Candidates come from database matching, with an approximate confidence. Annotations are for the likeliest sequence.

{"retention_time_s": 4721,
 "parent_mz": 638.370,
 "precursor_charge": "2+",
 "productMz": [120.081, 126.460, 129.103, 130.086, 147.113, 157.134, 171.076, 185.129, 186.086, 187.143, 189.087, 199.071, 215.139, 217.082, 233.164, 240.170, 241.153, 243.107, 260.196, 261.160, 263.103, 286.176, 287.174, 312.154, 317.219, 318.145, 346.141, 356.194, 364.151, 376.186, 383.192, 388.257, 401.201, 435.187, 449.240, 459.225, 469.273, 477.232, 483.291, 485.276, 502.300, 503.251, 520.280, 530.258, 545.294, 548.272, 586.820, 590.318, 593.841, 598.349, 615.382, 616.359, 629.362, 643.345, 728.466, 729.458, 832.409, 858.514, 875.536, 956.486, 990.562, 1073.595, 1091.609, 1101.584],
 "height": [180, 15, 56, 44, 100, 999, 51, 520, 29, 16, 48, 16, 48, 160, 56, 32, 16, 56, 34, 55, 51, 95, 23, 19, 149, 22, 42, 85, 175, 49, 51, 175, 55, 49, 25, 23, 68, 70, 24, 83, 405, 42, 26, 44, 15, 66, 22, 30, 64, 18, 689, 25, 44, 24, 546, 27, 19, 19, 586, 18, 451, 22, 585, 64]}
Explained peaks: 120.08 [imm. F], 129.10 [y1-18], 130.09 [y1-17], 147.11 [y1], 157.13 [a2], 185.13 [b2], 186.09 [internal-NA], 187.14 [internal-LT-28], 189.09 [internal-TD-28], 199.07 [internal-TD-18], 215.14 [internal-LT], 217.08 [internal-TD], 233.16 [internal-FL-28], 243.11 [internal-NAG], 260.20 [y2], 261.16 [internal-FL], 263.10 [internal-DF], 286.18 [b3], 317.22 [y3], 346.14 [internal-TDF-18], 356.19 [internal-INAG], 364.15 [internal-TDF], 376.19 [internal-DFL], 383.19 [b4-18], 388.26 [y4], 401.20 [b4], 477.23 [internal-LTDF], 485.28 [y5-17], 502.30 [y5], 520.28 [a5], 530.26 [b5-18], 548.27 [b5], 593.84 [y11-18^2], 615.38 [y6], 629.36 [prec-18^2], 643.35 [b6-18], 728.47 [y7], 858.51 [y8-17], 875.54 [y8], 990.56 [y9], 1073.60 [y10-18], 1091.61 [y10]
Candidate peptides:
* ALTDFLINAGIK [almost certain, 99%]
Chemical formula: C59H98N14O17; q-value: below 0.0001; Organism: Sordaria macrospora; Cleavage: one end was not made by the enzyme; Residues the ladder does not order: A1-L2

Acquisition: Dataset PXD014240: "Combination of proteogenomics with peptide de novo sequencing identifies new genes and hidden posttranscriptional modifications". The sample was sourced from Sordaria macrospora. The sample: strain: R19027 (wild type); genotype: wild type; genome: PRJNA391581; material: mycelium; time: 7 days; medium: BMM liquid medium; method: trypsin digestion, pH 8. Protease used: trypsin.